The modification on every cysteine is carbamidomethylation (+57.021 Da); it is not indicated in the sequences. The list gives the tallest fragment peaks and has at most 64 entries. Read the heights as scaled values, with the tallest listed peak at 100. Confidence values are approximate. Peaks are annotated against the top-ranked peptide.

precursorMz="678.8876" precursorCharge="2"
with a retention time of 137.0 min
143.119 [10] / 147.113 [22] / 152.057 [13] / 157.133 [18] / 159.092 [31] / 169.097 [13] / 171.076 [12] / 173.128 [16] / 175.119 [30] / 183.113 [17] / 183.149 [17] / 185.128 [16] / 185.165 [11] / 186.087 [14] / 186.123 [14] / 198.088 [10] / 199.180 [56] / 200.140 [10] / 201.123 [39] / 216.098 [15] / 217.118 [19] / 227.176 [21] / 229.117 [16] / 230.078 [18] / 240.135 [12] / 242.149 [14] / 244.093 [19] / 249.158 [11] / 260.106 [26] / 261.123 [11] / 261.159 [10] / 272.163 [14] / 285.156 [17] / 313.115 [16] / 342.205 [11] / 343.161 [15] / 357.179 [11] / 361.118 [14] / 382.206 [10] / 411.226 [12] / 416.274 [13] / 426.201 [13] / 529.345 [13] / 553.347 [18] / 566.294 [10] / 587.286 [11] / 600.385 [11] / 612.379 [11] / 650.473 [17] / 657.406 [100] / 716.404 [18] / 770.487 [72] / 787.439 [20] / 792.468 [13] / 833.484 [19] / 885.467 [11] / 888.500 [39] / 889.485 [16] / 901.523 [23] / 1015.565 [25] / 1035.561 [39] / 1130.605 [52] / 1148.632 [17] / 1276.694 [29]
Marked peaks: 657.406 = y7 | 770.487 = y8 | 199.180 = a2 | 1130.605 = y11 | 175.119 = y1 | 1015.565 = y10 | 901.523 = y9 | 227.176 = b2 | 343.161 = int(LDN) | 242.149 = int(LGA) | 361.118 = int(DNM) | 529.345 = y5 | 342.205 = b3 | 600.385 = y6 | 587.286 = b5
Plausible peptides:
#1 LLDNMLGALGLAR (prob. 99%)
Share of listed intensity explained: 36%
Measured neutral mass: 1355.761 Da
Further peaks fit a co-eluting peptide: IDQSIAMGALFTAYHLGVK/3 at m/z 679.03, with 147.113 = y1 | 229.117 = b2 | 357.179 = b3 | 553.347 = y5 | 888.500 = y8 | 1035.561 = y9

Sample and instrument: The biological source of the sample is Cupriavidus metallidurans CH34. Sample details: medium: Tris-buffered mineral salt medium with sodium gluconate. The proteins had been digested by trypsin. Note that the data were acquired on Orbitrap Exploris 480 with HCD fragmentation.